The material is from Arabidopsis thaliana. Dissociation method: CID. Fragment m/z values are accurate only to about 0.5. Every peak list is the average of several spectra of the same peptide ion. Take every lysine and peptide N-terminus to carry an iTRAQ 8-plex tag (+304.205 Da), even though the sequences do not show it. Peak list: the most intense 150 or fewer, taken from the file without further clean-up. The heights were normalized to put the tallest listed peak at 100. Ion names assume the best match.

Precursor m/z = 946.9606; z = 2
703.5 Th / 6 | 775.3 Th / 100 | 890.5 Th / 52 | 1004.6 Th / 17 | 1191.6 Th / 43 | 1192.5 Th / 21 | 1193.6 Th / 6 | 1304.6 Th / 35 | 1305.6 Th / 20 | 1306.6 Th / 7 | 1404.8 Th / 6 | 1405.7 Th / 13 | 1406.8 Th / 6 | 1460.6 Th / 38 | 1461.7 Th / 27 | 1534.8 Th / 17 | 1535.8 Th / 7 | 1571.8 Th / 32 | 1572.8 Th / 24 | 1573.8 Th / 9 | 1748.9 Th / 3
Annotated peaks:
775.3	y7
890.5	y8
1191.6	y11
1304.6	y12
1460.6	y14
1405.7	b11
1534.8	b12
1192.5	y11 M+1
1305.6	y12 M+1
1406.8	b11 M+1
1461.7	y14 M+1
1535.8	b12 M+1
Matches:
* QGVLGEDDTGEESPR	99%
Formula: C70[13C]7H125N22[15N]O32; Explained intensity: 77%; Stretches of unproven order: G2-V3, G5-D7, T9-E11, S13-R15